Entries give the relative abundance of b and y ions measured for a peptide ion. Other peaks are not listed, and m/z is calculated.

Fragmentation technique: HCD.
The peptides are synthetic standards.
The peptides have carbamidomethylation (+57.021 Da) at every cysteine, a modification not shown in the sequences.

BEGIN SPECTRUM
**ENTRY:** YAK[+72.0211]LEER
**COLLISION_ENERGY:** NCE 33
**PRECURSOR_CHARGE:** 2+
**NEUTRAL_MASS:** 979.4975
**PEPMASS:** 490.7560
175.119;19.3 y1 / 235.108;14.5 b2 / 304.162;31.4 y2 / 373.706;12.5 y5(2+) /
409.224;4.9 y6(2+) / 433.204;32.6 y3 / 435.224;23.6 b3 / 546.288;80.2 y4 /
548.308;0.7 b4 / 746.404;100.0 y5 / 817.441;85.1 y6
END SPECTRUM

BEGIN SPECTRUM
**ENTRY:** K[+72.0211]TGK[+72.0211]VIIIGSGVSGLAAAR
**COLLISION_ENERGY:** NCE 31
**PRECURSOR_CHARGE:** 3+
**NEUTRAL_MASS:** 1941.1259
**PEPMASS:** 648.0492
175.119;100.0 y1 / 180.100;2.0 b3(2+) / 246.156;10.1 y2 / 302.171;11.8 b2 /
317.193;4.2 y3 / 329.692;5.3 b5(2+) / 386.234;19.3 b6(2+) / 388.230;45.9 y4 /
401.233;9.4 y9(2+) / 442.776;15.3 b7(2+) / 473.259;11.2 y11(2+) / 501.314;11.5 y5 /
529.801;8.1 y12(2+) / 558.336;61.0 y6 / 559.309;48.2 b4 / 571.345;23.0 b10(2+) /
586.343;2.7 y13(2+) / 645.368;71.7 y7 / 658.377;42.7 b5 / 692.906;3.9 b13(2+) /
721.417;5.8 b14(2+) / 744.436;20.2 y8 / 771.461;46.4 b6 / 801.458;19.4 y9 /
884.545;29.0 b7 / 888.490;22.3 y10 / 945.511;69.4 y11 / 997.629;6.6 b8 /
1058.595;14.2 y12 / 1171.679;1.8 y13 / 1284.763;2.2 y14
END SPECTRUM

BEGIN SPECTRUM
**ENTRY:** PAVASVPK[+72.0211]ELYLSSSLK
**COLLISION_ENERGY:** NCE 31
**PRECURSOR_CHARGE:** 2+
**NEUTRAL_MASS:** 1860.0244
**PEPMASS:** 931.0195
147.113;14.9 y1 / 169.097;100.0 b2 / 260.197;2.2 y2 / 268.166;74.6 b3 /
339.203;73.7 b4 / 347.229;3.3 y3 / 426.235;38.0 b5 / 434.261;6.2 y4 /
521.293;9.2 y5 / 525.303;9.5 b6 / 634.377;7.2 y6 / 668.872;11.0 y11(2+) /
718.406;2.1 y12(2+) / 797.440;12.5 y7 / 910.524;6.8 y8 / 951.515;1.7 b9 /
1039.567;7.1 y9 / 1064.599;0.8 b10 / 1227.662;0.7 b11 / 1239.683;1.2 y10 /
1336.736;81.0 y11 / 1435.804;10.1 y12 / 1522.836;15.3 y13 / 1593.873;17.1 y14 /
1692.942;4.5 y15
END SPECTRUM

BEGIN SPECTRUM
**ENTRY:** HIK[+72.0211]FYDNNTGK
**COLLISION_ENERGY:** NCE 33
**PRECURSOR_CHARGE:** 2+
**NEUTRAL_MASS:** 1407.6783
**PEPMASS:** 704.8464
147.113;100.0 y1 / 204.134;18.6 y2 / 251.150;53.4 b2 / 305.182;29.6 y3 /
419.225;10.8 y4 / 451.266;17.9 b3 / 533.268;11.7 y5 / 598.335;11.4 b4 /
811.358;18.4 y7 / 958.427;15.2 y8 / 1104.511;17.5 b8 / 1158.543;19.5 y9
END SPECTRUM

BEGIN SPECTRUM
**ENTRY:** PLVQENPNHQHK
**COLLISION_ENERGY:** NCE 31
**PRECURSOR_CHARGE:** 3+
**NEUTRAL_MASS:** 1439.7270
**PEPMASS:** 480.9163
147.113;46.5 y1 / 211.144;100.0 b2 / 275.148;3.5 y4(2+) / 284.172;21.9 y2 /
310.213;15.6 b3 / 380.696;46.1 y6(2+) / 412.230;10.3 y3 / 437.718;12.8 y7(2+) /
438.271;12.3 b4 / 502.239;10.7 y8(2+) / 515.259;5.9 b9(2+) / 549.289;24.0 y4 /
566.268;19.9 y9(2+) / 567.314;14.4 b5 / 615.802;61.9 y10(2+) / 647.818;0.9 b11(2+) /
663.332;21.6 y5 / 672.344;49.6 y11(2+) / 681.357;18.5 b6 / 760.385;49.7 y6 /
874.428;17.3 y7 / 1003.470;22.9 y8 / 1029.511;3.0 b9 / 1131.529;0.6 y9 /
1157.570;1.6 b10
END SPECTRUM

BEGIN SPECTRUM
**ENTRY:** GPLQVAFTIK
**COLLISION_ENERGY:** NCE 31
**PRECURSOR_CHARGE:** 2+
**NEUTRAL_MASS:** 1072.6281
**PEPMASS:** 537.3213
147.113;51.9 y1 / 155.081;100.0 b2 / 260.197;8.8 y2 / 268.166;36.9 b3 /
361.245;11.8 y3 / 396.224;7.0 b4 / 508.313;26.9 y4 / 508.811;4.6 y9(2+) /
566.330;4.6 b6 / 579.350;57.7 y5 / 678.419;56.3 y6 / 713.398;8.3 b7 /
806.477;36.6 y7 / 919.561;25.4 y8
END SPECTRUM

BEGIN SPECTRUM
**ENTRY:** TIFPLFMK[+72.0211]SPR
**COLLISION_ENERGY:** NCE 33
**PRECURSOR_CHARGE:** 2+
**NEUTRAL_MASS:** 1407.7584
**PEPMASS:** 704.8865
175.119;29.8 y1 / 215.139;57.7 b2 / 272.172;10.9 y2 / 359.204;10.2 y3 /
362.207;9.3 b3 / 524.286;27.6 y8(2+) / 559.320;11.5 y4 / 597.821;10.3 y9(2+) /
690.360;40.7 y5 / 837.429;69.5 y6 / 950.513;38.7 y7 / 1047.566;100.0 y8 /
1194.634;23.3 y9 / 1234.654;23.2 b10
END SPECTRUM

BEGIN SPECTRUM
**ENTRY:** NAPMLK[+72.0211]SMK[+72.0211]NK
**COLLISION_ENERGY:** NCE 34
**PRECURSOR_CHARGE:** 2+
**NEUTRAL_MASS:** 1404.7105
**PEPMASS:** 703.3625
147.113;88.1 y1 / 186.087;53.7 b2 / 261.156;51.7 y2 / 283.140;42.3 b3 /
414.181;10.5 b4 / 461.272;58.2 y3 / 592.312;33.6 y4 / 679.344;100.0 y5 /
879.460;66.3 y6 / 992.544;60.1 y7 / 1123.585;21.8 y8 / 1220.638;16.8 y9
END SPECTRUM

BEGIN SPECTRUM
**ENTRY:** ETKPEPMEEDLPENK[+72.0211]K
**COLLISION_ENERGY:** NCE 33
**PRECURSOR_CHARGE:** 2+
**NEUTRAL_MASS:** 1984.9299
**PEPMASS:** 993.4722
147.113;6.6 y1 / 231.098;3.2 b2 / 347.229;23.1 y2 / 359.193;3.8 b3 /
456.245;5.4 b4 / 461.272;20.6 y3 / 585.288;7.0 b5 / 590.314;4.5 y4 /
687.367;100.0 y5 / 701.332;18.0 y11(2+) / 800.451;32.5 y6 / 813.381;1.9 b7 /
814.380;8.5 y13(2+) / 878.427;7.7 y14(2+) / 915.478;11.0 y7 / 928.951;2.3 y15(2+) /
1044.521;10.8 y8 / 1173.563;11.4 y9 / 1186.493;9.9 b10 / 1299.577;9.3 b11 /
1304.604;7.1 y10 / 1401.657;52.4 y11 / 1525.673;1.9 b13 / 1530.699;4.6 y12 /
1627.752;42.8 y13 / 1639.716;3.7 b14
END SPECTRUM

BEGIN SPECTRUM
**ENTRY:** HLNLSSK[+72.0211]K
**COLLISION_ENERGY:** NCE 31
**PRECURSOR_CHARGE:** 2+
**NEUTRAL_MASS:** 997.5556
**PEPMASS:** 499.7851
147.113;83.9 y1 / 251.150;100.0 b2 / 365.193;6.0 b3 / 431.256;1.3 y7(2+) /
434.261;17.0 y3 / 478.277;11.8 b4 / 521.293;23.0 y4 / 565.309;18.4 b5 /
634.377;11.9 y5 / 652.341;41.3 b6 / 748.420;71.6 y6 / 852.457;4.0 b7 /
861.504;31.4 y7
END SPECTRUM

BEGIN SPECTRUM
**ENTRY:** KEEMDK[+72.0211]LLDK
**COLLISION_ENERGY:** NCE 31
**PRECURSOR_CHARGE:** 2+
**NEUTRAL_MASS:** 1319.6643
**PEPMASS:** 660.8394
147.113;100.0 y1 / 258.145;32.9 b2 / 262.140;37.8 y2 / 387.187;8.0 b3 /
417.189;7.9 b6(2+) / 488.308;20.0 y4 / 532.271;5.4 y8(2+) / 633.255;4.3 b5 /
688.424;16.2 y5 / 803.451;8.2 y6 / 833.371;25.0 b6 / 934.491;8.6 y7 /
946.455;14.3 b7 / 1059.539;11.2 b8 / 1063.534;33.1 y8 / 1174.566;15.5 b9 /
1192.577;32.7 y9
END SPECTRUM

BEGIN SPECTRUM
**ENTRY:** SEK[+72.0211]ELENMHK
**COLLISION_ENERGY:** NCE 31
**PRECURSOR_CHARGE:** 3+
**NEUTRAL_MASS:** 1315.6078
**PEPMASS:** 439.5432
147.113;71.1 y1 / 217.082;100.0 b2 / 273.624;1.1 b4(2+) / 284.172;10.8 y2 /
329.652;3.0 y5(2+) / 330.166;9.4 b5(2+) / 386.195;4.1 y6(2+) / 415.212;3.5 y3 /
450.716;1.8 y7(2+) / 529.255;20.4 y4 / 546.241;7.8 b4 / 550.774;11.5 y8(2+) /
585.758;1.2 b9(2+) / 658.298;7.7 y5 / 659.325;4.5 b5 / 771.382;8.4 y6 /
788.367;0.3 b6 / 900.424;3.0 y7
END SPECTRUM

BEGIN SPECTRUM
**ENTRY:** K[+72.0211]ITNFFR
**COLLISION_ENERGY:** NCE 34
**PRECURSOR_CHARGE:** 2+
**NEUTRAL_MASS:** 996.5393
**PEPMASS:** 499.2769
175.119;15.3 y1 / 314.207;4.9 b2 / 322.187;3.9 y2 / 415.255;2.8 b3 /
469.256;4.9 y3 / 529.298;0.6 b4 / 583.299;10.7 y4 / 676.366;0.6 b5 /
684.346;100.0 y5 / 797.430;26.3 y6
END SPECTRUM

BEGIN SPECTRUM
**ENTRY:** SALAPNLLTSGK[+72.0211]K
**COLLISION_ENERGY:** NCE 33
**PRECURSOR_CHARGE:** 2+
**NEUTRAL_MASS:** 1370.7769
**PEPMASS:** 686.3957
147.113;3.8 y1 / 159.076;17.0 b2 / 272.160;57.7 b3 / 343.198;8.0 b4 /
347.229;3.1 y2 / 404.250;6.5 y3 / 491.282;13.3 y4 / 515.301;21.9 y9(2+) /
550.819;3.0 y10(2+) / 592.330;26.8 y5 / 705.414;21.1 y6 / 818.498;12.3 y7 /
932.541;12.4 y8 / 1029.594;100.0 y9 / 1100.631;18.2 y10 / 1213.715;4.3 y11
END SPECTRUM